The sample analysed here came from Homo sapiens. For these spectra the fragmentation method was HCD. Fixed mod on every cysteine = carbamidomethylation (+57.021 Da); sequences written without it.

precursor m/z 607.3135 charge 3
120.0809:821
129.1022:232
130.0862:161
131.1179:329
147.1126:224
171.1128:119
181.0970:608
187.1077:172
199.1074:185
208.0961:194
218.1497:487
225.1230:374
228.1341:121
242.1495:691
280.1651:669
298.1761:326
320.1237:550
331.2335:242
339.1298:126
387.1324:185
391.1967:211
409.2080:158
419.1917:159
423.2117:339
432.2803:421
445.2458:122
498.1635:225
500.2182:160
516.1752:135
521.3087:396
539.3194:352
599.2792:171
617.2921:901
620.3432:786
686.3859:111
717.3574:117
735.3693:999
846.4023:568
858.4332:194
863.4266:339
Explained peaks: y1 +K = 147.1126, y2 +A = 218.1497, y3 +I = 331.2335, y4 +T = 432.2803, y6 +GM = 620.3432, y7 +D = 735.3693, y8 +Q = 863.4266, b2 +IQ = 242.1495, b5 +PTV = 539.3194, b6 +F = 686.3859, b8 +GD = 858.4332, y1-18 = 129.1022, y1-17 = 130.0862, y7-18 = 717.3574, y8-17 = 846.4023, y8-18(2+) = 423.2117, b2-17 = 225.1230, b5-18 = 521.3087, internal PT-28 = 171.1128, internal PT-18 = 181.0970, internal PT = 199.1074, internal VQ = 228.1341, internal PTV-18 = 280.1651, internal PTV = 298.1761, internal FGD = 320.1237, internal VFGD = 419.1917, internal PTVF = 445.2458, internal PTVFGD = 617.2921, immonium F = 120.0809
Proposed peptides:
  IQPTVFGDVQDGMTIAK, probability 0.99
Modifications: none; Molecular formula: C80H130N20O26S; Calculated monoisotopic mass: 1818.9186 Da; Share of listed intensity explained: 85%; Bond coverage: 11 of 16; From protein: Aldehyde dehydrogenase, mitochondrial (ALDH2, P05091); Residues: 398-414; Neutral mass: 1818.919 Da; Order not fixed by the main ion series: I1-Q2, P3-V5, G7-D8, G12-M13